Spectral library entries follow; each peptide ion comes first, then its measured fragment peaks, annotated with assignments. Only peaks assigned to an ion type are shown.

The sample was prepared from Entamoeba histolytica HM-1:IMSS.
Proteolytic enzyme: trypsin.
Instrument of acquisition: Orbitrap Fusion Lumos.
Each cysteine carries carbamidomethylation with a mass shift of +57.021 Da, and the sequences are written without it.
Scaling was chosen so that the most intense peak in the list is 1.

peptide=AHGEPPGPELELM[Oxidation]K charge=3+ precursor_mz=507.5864
209.10;0.594 b2
246.61;0.136 b5²⁺
266.13;0.185 b3
284.12;0.152 GEP internal
294.15;0.308 y2
377.16;0.211 b4-H2O
395.17;0.836 b4
406.23;0.283 y7-CH4SO²⁺
438.23;0.429 y7²⁺
478.23;0.141 PPGPE internal
492.22;0.664 b5
536.28;0.258 y4
585.36;0.304 y5-CH4SO
618.30;0.164 a7
646.29;1.000 b7
649.35;0.463 y5
714.41;0.230 y6-CH4SO
760.39;0.182 y6-H2O
778.40;0.267 y6
811.46;0.226 y7-CH4SO
868.48;0.195 y8-CH4SO
875.45;0.189 y7
932.47;0.174 y8
Match confidence: secure

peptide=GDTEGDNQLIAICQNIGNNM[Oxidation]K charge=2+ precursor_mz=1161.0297
231.10;0.065 TE internal
243.11;0.142 NQ internal
256.09;0.069 b3-H2O
294.15;0.083 y2
356.19;0.124 NQL internal
385.13;0.113 b4-H2O
403.14;0.124 b4
408.19;0.139 y3
415.16;0.090 GDNQ internal
458.24;0.077 y4-CH4SO
515.26;0.353 y5-CH4SO
522.23;0.126 y4
557.18;0.085 b6-H2O
562.23;0.070 y5-NH3
575.19;0.071 b6
579.26;0.714 y5
628.34;0.126 y6-CH4SO
671.23;0.124 b7-H2O
672.21;0.104 b7-NH3
689.23;0.141 b7
692.34;0.167 y6
742.38;0.135 y7-CH4SO
789.36;0.075 y7-NH3
799.29;0.115 b8-H2O
800.27;0.298 b8-NH3
806.38;0.184 y7
817.29;0.221 b8
912.37;0.165 b9-H2O
913.35;0.271 b9-NH3
917.41;0.075 y8-NH3
930.38;0.214 b9
934.44;0.125 y8
1025.45;0.091 b10-H2O
1026.45;0.135 b10-NH3
1030.47;0.427 y9-CH4SO
1043.47;0.112 b10
1077.45;0.129 y9-NH3
1094.47;0.713 y9
1114.50;0.094 b11
1143.56;0.272 y10-CH4SO
1207.56;0.363 y10
1214.59;0.649 y11-CH4SO
1261.57;0.134 y11-NH3
1278.59;1.000 y11
1327.68;0.296 y12-CH4SO
1391.68;0.417 y12
1440.76;0.155 y13-CH4SO
1504.76;0.212 y13
Match confidence: secure

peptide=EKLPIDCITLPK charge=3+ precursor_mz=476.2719
183.15;0.171 LP-CO internal
187.14;0.224 IT-CO internal
197.13;0.273 IT-H2O internal
211.14;0.086 LP internal
215.14;0.129 IT internal
226.16;0.137 y2-H2O
240.13;0.137 b2-H2O
244.17;1.000 y2
258.14;0.053 b2
276.06;0.096 DC internal
326.17;0.116 PID internal
353.22;0.313 b3-H2O
357.16;0.043 CIT-H2O internal
357.25;0.111 y3
371.23;0.155 b3
375.17;0.059 CIT internal
450.27;0.197 b4-H2O
458.30;0.323 y4
468.28;0.075 b4
490.20;0.068 DCIT internal
563.35;0.119 b5-H2O
571.38;0.146 y5
599.28;0.099 PIDCI internal
678.38;0.071 b6-H2O
731.41;0.109 y6
838.42;0.056 b7-H2O
846.44;0.159 y7
856.42;0.050 b7
Match confidence: secure